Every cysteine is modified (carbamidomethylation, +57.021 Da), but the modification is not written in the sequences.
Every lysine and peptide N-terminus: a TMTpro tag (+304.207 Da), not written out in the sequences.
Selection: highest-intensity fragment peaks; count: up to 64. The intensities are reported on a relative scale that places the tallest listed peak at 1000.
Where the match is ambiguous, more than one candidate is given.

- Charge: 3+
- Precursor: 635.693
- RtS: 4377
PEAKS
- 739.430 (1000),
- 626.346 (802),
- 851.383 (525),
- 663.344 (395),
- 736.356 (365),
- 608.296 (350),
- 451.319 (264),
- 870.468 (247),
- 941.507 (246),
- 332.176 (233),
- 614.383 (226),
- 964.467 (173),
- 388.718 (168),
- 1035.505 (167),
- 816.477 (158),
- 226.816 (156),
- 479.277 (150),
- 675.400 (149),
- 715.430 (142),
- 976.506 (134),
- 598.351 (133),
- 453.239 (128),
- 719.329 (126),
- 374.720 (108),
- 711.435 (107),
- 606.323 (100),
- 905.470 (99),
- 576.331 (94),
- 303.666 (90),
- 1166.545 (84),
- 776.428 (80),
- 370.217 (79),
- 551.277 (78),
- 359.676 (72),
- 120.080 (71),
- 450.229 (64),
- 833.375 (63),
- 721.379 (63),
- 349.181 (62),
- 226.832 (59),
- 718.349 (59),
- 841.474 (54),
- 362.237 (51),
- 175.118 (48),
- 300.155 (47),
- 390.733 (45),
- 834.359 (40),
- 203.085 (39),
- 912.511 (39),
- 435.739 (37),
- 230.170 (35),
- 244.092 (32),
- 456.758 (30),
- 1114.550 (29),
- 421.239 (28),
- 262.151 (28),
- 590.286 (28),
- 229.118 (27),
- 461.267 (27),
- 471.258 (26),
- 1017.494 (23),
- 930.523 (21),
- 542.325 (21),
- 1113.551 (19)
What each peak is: y1 at 451.319; y2 at 614.383; y3 at 715.430; y4 at 816.477; b1 at 362.237; b3 at 606.323; b4 at 663.344; b5 at 776.428; b6 at 905.470; b7 at 976.506; b3-CH4SO at 542.325; b6-CH4SO at 841.474; b7-CH4SO at 912.511
Proposed peptide: GPM(ox)GLEALTTYK
Probability: 99%
Next best: -
Modified residues: oxidation on M3; Molecular formula: C73[13C]14H143N15[15N]4O25S; Calculated mass: 1904.0574 Da

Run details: Cleaved with trypsin. For these measurements the instrument was Orbitrap Fusion Lumos.